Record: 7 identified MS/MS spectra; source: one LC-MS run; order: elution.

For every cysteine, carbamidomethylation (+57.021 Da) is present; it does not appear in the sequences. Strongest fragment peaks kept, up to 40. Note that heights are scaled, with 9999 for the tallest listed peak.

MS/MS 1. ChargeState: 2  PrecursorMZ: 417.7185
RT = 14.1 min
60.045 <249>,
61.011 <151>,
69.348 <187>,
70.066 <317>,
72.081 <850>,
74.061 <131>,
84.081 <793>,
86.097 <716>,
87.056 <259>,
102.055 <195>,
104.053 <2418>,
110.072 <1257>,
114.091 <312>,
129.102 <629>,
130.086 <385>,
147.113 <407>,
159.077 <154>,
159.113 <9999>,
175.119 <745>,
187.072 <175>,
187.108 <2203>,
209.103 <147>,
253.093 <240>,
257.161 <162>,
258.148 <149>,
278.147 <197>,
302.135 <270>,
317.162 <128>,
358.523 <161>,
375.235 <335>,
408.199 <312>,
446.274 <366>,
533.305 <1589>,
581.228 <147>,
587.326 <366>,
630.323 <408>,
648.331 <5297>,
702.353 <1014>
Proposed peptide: SVDSATVR
Confidence in the match: confident
Modified residues: none
Ion assignments: 175.119 = y1, 375.235 = y3, 446.274 = y4, 533.305 = y5, 648.331 = y6, 187.108 = b2, 302.135 = b3, 257.161 = y2-NH3, 258.148 = y5-H2O(2+), 630.323 = y6-H2O, 60.045 = a1, 159.113 = a2, 159.077 = int. SA, 72.081 = V immonium, 74.061 = T immonium

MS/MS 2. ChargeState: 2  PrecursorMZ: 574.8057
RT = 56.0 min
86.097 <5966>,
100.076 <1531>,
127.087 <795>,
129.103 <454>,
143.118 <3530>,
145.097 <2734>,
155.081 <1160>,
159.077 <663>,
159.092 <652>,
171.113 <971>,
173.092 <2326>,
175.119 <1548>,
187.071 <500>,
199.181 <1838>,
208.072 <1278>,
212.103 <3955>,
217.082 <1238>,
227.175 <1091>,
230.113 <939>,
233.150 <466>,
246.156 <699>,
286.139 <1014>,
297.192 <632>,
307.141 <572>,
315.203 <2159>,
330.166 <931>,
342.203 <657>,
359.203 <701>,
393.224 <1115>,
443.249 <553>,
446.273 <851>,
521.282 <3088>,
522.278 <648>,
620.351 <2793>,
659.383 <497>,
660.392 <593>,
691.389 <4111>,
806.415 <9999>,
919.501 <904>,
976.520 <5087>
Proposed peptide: ATGIDAVQFAR
Confidence in the match: confident
Modified residues: none
Ion assignments: 175.119 = y1, 246.156 = y2, 393.224 = y3, 521.282 = y4, 620.351 = y5, 691.389 = y6, 806.415 = y7, 919.501 = y8, 976.520 = y9, 173.092 = b2, 230.113 = b3, 155.081 = b2-H2O, 212.103 = b3-H2O, 145.097 = a2, 143.118 = int. GI-CO, 159.077 = int. TG, 171.113 = int. GI, 187.071 = int. DA, 286.139 = int. GID, 86.097 = L/I immonium

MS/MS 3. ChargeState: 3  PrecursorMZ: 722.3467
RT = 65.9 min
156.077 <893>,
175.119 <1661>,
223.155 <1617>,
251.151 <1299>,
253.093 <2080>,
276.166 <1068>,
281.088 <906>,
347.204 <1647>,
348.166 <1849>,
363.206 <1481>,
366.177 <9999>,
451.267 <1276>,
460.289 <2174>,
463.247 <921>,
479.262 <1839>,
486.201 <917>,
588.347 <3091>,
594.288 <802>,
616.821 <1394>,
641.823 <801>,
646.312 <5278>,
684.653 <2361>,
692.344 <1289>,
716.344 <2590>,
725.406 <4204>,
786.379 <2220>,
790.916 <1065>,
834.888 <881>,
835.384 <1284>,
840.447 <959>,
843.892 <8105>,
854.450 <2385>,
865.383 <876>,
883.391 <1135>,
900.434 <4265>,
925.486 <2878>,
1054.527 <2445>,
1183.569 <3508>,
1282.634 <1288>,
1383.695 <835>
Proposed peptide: IDHIDGMTVEEAEHQLATR
Confidence in the match: confident
Modified residues: none
Ion assignments: 175.119 = y1, 276.166 = y2, 347.204 = y3, 460.289 = y4, 588.347 = y5, 725.406 = y6, 363.206 = y6(2+), 854.450 = y7, 925.486 = y8, 463.247 = y8(2+), 1054.527 = y9, 1183.569 = y10, 1282.634 = y11, 641.823 = y11(2+), 1383.695 = y12, 692.344 = y12(2+), 786.379 = y14(2+), 843.892 = y15(2+), 900.434 = y16(2+), 646.312 = y17(3+), 684.653 = y18(3+), 366.177 = b3, 479.262 = b4, 594.288 = b5, 883.391 = b8, 834.888 = y15-H2O(2+), 835.384 = y15-NH3(2+), 348.166 = b3-H2O, 865.383 = b8-H2O, 451.267 = a4, 716.344 = precursor-H2O(3+), 223.155 = int. HI-CO, 251.151 = int. HI, 253.093 = int. DH

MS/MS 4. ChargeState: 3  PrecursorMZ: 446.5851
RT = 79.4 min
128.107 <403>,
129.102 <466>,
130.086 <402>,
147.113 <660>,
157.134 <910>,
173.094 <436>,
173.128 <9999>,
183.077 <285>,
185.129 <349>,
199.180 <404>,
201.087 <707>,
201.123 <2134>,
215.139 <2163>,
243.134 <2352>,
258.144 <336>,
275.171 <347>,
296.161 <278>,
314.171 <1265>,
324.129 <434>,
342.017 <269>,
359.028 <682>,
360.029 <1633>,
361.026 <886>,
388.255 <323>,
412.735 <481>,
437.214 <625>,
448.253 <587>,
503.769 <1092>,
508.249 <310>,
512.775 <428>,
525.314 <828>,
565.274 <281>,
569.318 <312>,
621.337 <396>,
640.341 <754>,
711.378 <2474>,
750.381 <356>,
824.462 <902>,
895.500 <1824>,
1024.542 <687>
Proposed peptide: SLIEAIADHIQK
Confidence in the match: confident
Modified residues: none
Ion assignments: 147.113 = y1, 275.171 = y2, 388.255 = y3, 525.314 = y4, 640.341 = y5, 711.378 = y6, 824.462 = y7, 412.735 = y7(2+), 895.500 = y8, 448.253 = y8(2+), 1024.542 = y9, 512.775 = y9(2+), 569.318 = y10(2+), 201.123 = b2, 129.102 = y1-H2O, 130.086 = y1-NH3, 258.144 = y2-NH3, 503.769 = y9-H2O(2+), 173.128 = a2, 157.134 = int. AI-CO, 183.077 = int. EA-H2O, 185.129 = int. AI, 201.087 = int. EA, 215.139 = int. IE-CO, 243.134 = int. IE, 296.161 = int. IEA-H2O, 314.171 = int. IEA, 324.129 = int. ADH, 437.214 = int. IADH

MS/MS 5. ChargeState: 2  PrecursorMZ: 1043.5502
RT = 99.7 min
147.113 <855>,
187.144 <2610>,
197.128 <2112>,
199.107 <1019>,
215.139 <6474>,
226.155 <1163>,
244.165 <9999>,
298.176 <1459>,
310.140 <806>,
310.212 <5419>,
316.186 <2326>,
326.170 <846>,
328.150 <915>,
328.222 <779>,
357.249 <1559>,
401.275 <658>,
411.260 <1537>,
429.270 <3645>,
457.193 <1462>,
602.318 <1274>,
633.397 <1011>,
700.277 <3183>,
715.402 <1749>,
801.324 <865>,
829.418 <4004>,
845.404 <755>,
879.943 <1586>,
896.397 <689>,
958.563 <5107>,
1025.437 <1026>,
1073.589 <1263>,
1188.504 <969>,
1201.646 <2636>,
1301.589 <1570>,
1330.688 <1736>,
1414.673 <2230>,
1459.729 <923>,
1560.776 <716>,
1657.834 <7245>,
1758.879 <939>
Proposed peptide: ITITPTEEGADPVEYLIPK
Confidence in the match: confident
Modified residues: none
Ion assignments: 147.113 = y1, 244.165 = y2, 357.249 = y3, 633.397 = y5, 958.563 = y8, 1073.589 = y9, 1201.646 = y11, 1330.688 = y12, 1459.729 = y13, 1560.776 = y14, 1657.834 = y15, 829.418 = y15(2+), 1758.879 = y16, 879.943 = y16(2+), 215.139 = b2, 328.222 = b3, 429.270 = b4, 226.155 = y2-H2O, 197.128 = b2-H2O, 310.212 = b3-H2O, 411.260 = b4-H2O, 187.144 = a2, 401.275 = a4, 199.107 = int. TP, 298.176 = int. TIT-H2O, 310.140 = int. PTE-H2O, 316.186 = int. TIT, 326.170 = int. PVE, 328.150 = int. PTE, 457.193 = int. PTEE, 602.318 = int. PVEYL, 715.402 = int. PVEYLI

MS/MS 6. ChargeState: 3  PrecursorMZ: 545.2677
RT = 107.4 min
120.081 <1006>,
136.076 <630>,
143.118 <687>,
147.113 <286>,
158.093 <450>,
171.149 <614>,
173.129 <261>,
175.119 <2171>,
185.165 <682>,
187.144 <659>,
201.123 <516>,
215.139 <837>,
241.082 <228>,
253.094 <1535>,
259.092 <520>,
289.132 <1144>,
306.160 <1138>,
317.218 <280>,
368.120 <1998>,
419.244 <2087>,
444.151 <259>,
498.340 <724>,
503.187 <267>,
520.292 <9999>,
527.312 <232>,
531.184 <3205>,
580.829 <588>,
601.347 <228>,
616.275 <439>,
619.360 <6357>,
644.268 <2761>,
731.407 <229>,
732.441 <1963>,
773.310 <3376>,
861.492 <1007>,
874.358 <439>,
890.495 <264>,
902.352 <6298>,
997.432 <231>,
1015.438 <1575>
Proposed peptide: DHDYLEELVTIMR
Confidence in the match: confident
Modified residues: none
Ion assignments: 175.119 = y1, 306.160 = y2, 419.244 = y3, 520.292 = y4, 619.360 = y5, 732.441 = y6, 861.492 = y7, 253.094 = b2, 368.120 = b3, 531.184 = b4, 644.268 = b5, 773.310 = b6, 902.352 = b7, 1015.438 = b8, 158.093 = y1-NH3, 289.132 = y2-NH3, 601.347 = y5-H2O, 997.432 = b8-H2O, 503.187 = a4, 616.275 = a5, 874.358 = a7, 173.129 = int. VT-CO, 187.144 = int. TI-CO, 201.123 = int. VT, 215.139 = int. TI, 241.082 = int. EE-H2O, 259.092 = int. EE, 136.076 = Y immonium

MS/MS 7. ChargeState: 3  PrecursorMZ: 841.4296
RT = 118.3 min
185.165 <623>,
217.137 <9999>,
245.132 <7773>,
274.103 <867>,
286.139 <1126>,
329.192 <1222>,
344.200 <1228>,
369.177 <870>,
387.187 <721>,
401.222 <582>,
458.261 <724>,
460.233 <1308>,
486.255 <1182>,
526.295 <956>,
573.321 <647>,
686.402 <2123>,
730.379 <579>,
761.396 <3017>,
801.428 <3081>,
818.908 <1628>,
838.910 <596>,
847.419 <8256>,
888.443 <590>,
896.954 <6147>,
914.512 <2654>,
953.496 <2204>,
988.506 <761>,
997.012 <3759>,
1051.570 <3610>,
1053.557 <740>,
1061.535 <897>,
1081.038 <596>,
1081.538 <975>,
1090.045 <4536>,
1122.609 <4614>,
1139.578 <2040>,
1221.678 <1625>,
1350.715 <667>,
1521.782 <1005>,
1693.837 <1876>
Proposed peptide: MLVGESLVGDGNEVAHIDLIMGPR
Confidence in the match: confident
Modified residues: none
Ion assignments: 329.192 = y3, 460.233 = y4, 573.321 = y5, 686.402 = y6, 801.428 = y7, 914.512 = y8, 1051.570 = y9, 526.295 = y9(2+), 1122.609 = y10, 1221.678 = y11, 1350.715 = y12, 1521.782 = y14, 761.396 = y14(2+), 818.908 = y15(2+), 1693.837 = y16, 847.419 = y16(2+), 896.954 = y17(2+), 953.496 = y18(2+), 997.012 = y19(2+), 1061.535 = y20(2+), 1090.045 = y21(2+), 1139.578 = y22(2+), 245.132 = b2, 344.200 = b3, 401.222 = b4, 730.379 = b7, 838.910 = y16-NH3(2+), 888.443 = y17-NH3(2+), 988.506 = y19-NH3(2+), 1081.038 = y21-H2O(2+), 1081.538 = y21-NH3(2+), 217.137 = a2, 274.103 = int. GES, 286.139 = int. VGE, 387.187 = int. GESL

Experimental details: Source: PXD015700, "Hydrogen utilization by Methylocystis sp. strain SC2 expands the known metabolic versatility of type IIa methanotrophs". Sample source (organism): Methylocystis hydrogenophila. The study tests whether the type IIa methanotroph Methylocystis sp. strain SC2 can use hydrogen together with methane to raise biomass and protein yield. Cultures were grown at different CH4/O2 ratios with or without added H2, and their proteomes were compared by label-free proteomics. Experimental condition: strain: SC2; material: cells. Proteins were proteolysed with trypsin. Spectra were acquired on Q Exactive.